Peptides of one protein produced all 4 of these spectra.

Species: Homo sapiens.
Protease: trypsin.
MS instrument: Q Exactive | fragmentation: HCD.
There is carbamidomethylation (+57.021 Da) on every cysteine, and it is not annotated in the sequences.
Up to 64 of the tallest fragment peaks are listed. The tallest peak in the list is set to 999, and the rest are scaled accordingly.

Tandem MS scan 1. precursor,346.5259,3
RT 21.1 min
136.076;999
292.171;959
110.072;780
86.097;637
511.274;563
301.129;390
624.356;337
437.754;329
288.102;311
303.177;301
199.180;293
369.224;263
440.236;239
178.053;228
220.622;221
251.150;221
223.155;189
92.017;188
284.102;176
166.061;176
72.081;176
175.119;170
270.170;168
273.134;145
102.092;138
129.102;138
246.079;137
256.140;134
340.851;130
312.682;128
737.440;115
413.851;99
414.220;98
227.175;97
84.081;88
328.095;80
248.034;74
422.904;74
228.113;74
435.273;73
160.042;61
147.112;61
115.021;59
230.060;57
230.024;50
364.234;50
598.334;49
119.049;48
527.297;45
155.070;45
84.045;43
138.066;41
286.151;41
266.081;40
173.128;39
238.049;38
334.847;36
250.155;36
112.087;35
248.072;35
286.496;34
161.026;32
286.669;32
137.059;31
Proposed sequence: YHLIAHQR - 99%
Matched peaks:
m/z 84.045: immonium Q-NH3
m/z 86.097: immonium L/I
m/z 110.072: immonium H
m/z 112.087: immonium R-NH3
m/z 136.076: immonium Y
m/z 175.119: y1
m/z 199.180: internal LI-CO
m/z 220.622: y3++
m/z 223.155: internal HL-CO
m/z 227.175: internal LI
m/z 251.150: internal HL
m/z 256.140: y4++
m/z 273.134: a2
m/z 286.151: y2-NH3
m/z 292.171: y7+++
m/z 301.129: b2
m/z 303.177: y2
m/z 312.682: y5++
m/z 340.851: precursor-NH3+++
m/z 364.234: internal HLI
m/z 369.224: y6++
m/z 435.273: internal HLIA
m/z 437.754: y7++
m/z 440.236: y3
m/z 511.274: y4
m/z 527.297: b4
m/z 598.334: b5
m/z 624.356: y5
m/z 737.440: y6

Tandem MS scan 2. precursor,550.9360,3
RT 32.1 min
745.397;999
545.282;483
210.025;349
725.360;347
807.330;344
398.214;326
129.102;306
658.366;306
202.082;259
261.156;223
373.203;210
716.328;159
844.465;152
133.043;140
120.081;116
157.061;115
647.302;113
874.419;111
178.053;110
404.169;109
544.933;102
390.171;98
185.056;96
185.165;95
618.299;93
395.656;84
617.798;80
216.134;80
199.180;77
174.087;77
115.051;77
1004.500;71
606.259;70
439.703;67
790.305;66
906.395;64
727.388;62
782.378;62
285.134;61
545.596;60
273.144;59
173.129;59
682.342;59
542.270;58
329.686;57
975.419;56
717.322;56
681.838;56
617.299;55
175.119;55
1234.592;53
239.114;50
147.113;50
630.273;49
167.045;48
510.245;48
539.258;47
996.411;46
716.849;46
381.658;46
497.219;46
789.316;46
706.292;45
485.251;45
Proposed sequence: SNSKTECVSLFHGGK - 99%
Matched peaks:
m/z 115.051: internal GG
m/z 120.081: immonium F
m/z 129.102: y1-H2O
m/z 133.043: immonium C(cam)
m/z 147.113: y1
m/z 174.087: a2
m/z 185.056: b2-NH3
m/z 202.082: b2
m/z 216.134: internal SK
m/z 261.156: y3
m/z 273.144: y5++
m/z 285.134: internal FH
m/z 329.686: y6++
m/z 373.203: y7++
m/z 395.656: b7-NH3++
m/z 398.214: y4
m/z 404.169: b7++
m/z 485.251: internal SLFH
m/z 497.219: b9++
m/z 544.933: precursor-H2O+++
m/z 545.282: y5
m/z 617.798: y11++
m/z 618.299: y11++ isotope
m/z 630.273: b6-NH3
m/z 647.302: b6
m/z 658.366: y6
m/z 681.838: y12++
m/z 682.342: y12++ isotope
m/z 716.849: y13-NH3++
m/z 725.360: y13++
m/z 727.388: y7-H2O
m/z 745.397: y7
m/z 782.378: y14++
m/z 789.316: b7-H2O
m/z 790.305: b7-NH3
m/z 807.330: b7
m/z 844.465: y8
m/z 906.395: b8
m/z 975.419: b9-H2O
m/z 1004.500: y9
m/z 1234.592: y11

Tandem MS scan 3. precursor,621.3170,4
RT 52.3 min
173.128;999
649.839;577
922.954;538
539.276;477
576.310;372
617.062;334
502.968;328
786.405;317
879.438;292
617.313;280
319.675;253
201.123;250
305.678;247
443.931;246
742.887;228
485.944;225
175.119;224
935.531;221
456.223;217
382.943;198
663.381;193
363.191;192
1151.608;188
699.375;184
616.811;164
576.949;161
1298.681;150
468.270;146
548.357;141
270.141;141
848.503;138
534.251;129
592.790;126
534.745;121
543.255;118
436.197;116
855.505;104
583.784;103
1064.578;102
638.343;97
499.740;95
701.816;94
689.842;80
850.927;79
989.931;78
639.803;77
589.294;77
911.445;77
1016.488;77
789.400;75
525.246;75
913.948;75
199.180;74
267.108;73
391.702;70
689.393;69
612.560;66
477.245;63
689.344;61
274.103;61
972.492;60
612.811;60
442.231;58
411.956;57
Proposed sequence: CKLHVSGESSVFSESGKDFLLR - 99%
Matched peaks:
m/z 175.119: y1
m/z 270.141: b4++
m/z 274.103: internal SGE
m/z 319.675: b5++
m/z 363.191: b6++
m/z 391.702: b7++
m/z 456.223: b8++
m/z 468.270: y8++
m/z 499.740: b9++
m/z 534.251: b10-H2O++
m/z 534.745: b10-NH3++
m/z 539.276: b4
m/z 543.255: b10++
m/z 548.357: y4
m/z 576.310: y10++
m/z 583.784: b11-H2O++
m/z 592.790: b11++
m/z 616.811: precursor-H2O++++
m/z 617.062: precursor-NH3++++
m/z 617.313: precursor-NH3++++ isotope
m/z 638.343: b5
m/z 649.839: y11++
m/z 663.381: y5
m/z 699.375: y12++
m/z 742.887: y13++
m/z 786.405: y14++
m/z 848.503: y7
m/z 850.927: y15++
m/z 879.438: y16++
m/z 911.445: b8
m/z 913.948: y17-H2O++
m/z 922.954: y17++
m/z 935.531: y8
m/z 972.492: y18++
m/z 1064.578: y9
m/z 1151.608: y10
m/z 1298.681: y11

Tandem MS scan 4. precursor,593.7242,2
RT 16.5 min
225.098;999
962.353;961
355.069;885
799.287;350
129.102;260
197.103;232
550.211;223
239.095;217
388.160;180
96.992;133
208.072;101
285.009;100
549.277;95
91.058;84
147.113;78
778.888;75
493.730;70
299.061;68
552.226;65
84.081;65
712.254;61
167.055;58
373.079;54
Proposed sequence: SHYSCGGCMK - 99%
Matched peaks:
m/z 84.081: immonium K-NH3
m/z 129.102: y1-H2O
m/z 147.113: y1
m/z 197.103: a2
m/z 225.098: b2
m/z 388.160: b3
m/z 550.211: y9++
m/z 552.226: y5
m/z 712.254: y6
m/z 799.287: y7
m/z 962.353: y8

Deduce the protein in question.
Zinc finger protein 552 (ZNF552, Q9H707).

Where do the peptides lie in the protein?
CKLHVSGESSVFSESGKDFLLR (160-181), SNSKTECVSLFHGGK (195-209), SHYSCGGCMK (210-219), YHLIAHQR (309-316).

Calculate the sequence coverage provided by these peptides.
14%, that is 55 of 407 residues.